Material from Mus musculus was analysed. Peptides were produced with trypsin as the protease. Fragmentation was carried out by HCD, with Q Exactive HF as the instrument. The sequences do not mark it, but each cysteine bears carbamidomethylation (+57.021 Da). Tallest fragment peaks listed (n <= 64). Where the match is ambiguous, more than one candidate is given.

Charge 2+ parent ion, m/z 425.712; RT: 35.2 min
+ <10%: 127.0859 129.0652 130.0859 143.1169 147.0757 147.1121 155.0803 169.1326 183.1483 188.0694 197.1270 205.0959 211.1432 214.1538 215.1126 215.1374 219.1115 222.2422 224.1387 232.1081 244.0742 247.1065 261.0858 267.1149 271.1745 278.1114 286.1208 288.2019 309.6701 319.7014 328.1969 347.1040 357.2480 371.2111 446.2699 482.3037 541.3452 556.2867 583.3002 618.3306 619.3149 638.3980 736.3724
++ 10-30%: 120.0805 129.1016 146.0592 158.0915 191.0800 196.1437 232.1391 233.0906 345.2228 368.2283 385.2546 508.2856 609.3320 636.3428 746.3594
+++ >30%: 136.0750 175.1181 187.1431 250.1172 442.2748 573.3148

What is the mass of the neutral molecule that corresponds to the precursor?
Neutral mass = 2 × (m/z − 1.00728) = 849.409 Da.

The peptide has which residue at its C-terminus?
It is arginine (R).

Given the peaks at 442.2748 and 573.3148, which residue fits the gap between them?
The spacing comes out at 131.0400. That corresponds to methionine (M), residue mass 131.0405.

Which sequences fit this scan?
NYMGPLR, 0.99

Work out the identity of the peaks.
y1 = 175.1181, y2 = 288.2019, y3 = 385.2546, y4 = 442.2748, y5 = 573.3148, y6 = 736.3724, b2 = 278.1114, y1-NH3 = 158.0915, y2-NH3 = 271.1745, y3-NH3 = 368.2283, y5-NH3 = 556.2867, b2-NH3 = 261.0858, a2 = 250.1172, internal GP-CO = 127.0859, internal GP = 155.0803, internal PL-CO = 183.1483, internal PL = 211.1432, internal MGP = 286.1208, immonium Y = 136.0750

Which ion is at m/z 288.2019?
Peak at m/z 288.2019, assigned y2: the last 2 residues (LR), charge 1+.

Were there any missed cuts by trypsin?
No, none.

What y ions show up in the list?
y1, y2, y3, y4, y5 and y6.

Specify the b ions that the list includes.
b2.